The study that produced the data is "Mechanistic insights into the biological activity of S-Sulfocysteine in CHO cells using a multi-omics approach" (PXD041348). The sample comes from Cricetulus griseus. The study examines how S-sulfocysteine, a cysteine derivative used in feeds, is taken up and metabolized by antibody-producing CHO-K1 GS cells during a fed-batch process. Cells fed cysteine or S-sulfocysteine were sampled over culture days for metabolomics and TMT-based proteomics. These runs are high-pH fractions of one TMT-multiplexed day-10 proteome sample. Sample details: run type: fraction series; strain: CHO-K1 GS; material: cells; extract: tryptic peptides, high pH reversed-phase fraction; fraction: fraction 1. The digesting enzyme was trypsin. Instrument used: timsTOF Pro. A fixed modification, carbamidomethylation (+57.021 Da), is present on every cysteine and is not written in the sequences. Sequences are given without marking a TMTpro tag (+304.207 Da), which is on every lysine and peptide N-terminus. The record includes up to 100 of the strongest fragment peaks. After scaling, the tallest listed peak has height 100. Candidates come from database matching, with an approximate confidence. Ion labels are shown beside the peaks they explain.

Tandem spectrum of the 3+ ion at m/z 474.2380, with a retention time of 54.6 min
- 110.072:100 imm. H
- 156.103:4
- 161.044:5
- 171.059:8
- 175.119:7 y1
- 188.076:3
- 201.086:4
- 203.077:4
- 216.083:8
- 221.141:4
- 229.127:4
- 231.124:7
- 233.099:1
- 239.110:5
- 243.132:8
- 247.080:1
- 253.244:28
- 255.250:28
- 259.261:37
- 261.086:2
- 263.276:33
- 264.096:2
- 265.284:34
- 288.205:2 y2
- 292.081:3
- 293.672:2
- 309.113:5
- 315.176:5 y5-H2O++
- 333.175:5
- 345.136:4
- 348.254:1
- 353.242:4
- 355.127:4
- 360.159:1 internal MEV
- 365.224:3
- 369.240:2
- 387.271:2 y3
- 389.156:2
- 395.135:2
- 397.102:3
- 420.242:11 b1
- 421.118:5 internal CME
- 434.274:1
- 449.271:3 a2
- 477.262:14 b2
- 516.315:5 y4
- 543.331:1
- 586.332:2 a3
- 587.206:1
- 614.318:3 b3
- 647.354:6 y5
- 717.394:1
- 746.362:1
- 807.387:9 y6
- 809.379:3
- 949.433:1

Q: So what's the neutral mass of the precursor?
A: The calculation (m/z − 1.00728) × 3 returns 1419.692 Da.

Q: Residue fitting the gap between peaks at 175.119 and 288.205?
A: With a residue mass of 113.084, leucine or isoleucine (L/I) matches the gap of 113.086.

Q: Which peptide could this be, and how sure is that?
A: DGHCMEVIR
P(correct): 0.99
Alternatives: none

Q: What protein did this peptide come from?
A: COBW domain-containing protein 1 isoform X3 (LOC100765393, A0A8C2MPR7), residues 304 to 312.